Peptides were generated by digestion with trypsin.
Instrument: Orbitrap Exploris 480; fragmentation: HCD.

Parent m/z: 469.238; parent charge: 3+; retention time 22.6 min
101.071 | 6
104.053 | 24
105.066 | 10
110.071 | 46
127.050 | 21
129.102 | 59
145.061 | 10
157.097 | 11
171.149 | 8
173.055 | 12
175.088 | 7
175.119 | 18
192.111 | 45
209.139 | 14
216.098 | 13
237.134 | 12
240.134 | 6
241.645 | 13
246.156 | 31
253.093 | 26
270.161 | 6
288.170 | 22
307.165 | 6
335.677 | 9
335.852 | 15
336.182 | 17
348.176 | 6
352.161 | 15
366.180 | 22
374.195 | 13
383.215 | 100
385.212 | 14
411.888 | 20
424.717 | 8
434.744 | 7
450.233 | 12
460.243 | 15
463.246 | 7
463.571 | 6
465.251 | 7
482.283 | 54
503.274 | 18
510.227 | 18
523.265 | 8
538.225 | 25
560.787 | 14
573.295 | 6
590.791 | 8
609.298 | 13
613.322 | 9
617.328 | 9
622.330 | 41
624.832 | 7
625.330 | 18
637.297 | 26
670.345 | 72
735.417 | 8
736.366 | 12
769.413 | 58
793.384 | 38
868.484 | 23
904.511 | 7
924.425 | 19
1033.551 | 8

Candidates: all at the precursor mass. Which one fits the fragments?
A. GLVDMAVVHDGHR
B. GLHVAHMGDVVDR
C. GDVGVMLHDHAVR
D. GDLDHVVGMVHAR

The answer is D.

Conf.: confident, 99%
Annotated peaks: 104.053: immonium M; 110.071: immonium H; 129.102: int(VG-28); 145.061: a2; 157.097: int(VG); 173.055: b2; 175.119: y1; 192.111: y3^2; 209.139: int(HV-28); 237.134: int(HV); 241.645: y4^2; 246.156: y2; 253.093: int(DH); 307.165: y5^2; 335.677: y6^2; 352.161: int(DHV); 374.195: y10^3; 383.215: y3; 385.212: y7^2; 411.888: y11^3; 434.744: y8^2; 450.233: y12^3; 482.283: y4; 503.274: y9^2; 510.227: a5; 538.225: b5; 560.787: y10^2; 609.298: a6; 613.322: y5; 617.328: y11^2; 637.297: b6; 670.345: y6; 736.366: b7; 769.413: y7; 793.384: b8; 868.484: y8; 924.425: b9